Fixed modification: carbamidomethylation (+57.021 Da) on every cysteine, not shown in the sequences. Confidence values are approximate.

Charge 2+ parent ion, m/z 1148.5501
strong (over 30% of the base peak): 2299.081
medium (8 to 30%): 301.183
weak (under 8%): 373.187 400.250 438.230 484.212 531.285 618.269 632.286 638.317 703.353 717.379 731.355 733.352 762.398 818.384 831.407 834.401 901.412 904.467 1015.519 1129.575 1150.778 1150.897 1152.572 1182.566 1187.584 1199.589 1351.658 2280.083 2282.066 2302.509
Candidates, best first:
  MLGAMQVSQYGDLANWMVPGK (confidence 90%)
Modifications: none
Theoretical neutral mass: 2295.0850 Da
Bond coverage: 11 of 20
Order not shown by the fragments: M1-A4, M5-Q6, Q9-Y10, G11-D12, L13-A14, P19-K21
Marked peaks:
m/z 301.183: y3 +PGK
m/z 400.250: y4 +V
m/z 531.285: y5 +M
m/z 717.379: y6 +W
m/z 831.407: y7 +N
m/z 1015.519: y9 +LA
m/z 1187.584: y11 +GD
m/z 373.187: b4
m/z 632.286: b6 +MQ
m/z 731.355: b7 +V
m/z 818.384: b8 +S
m/z 703.353: a7

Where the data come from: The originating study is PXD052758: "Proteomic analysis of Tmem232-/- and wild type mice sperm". Source species: Mus musculus. Experimental condition: material: sperm from caudal epididymis; time: 8 weeks old; multiplexed genotypes: Tmem232 knockout and wild type. Peptides were produced with trypsin as the protease. Analysis was carried out on timsTOF Pro. The software merged each recognised isotope cluster into one peak at charge 1.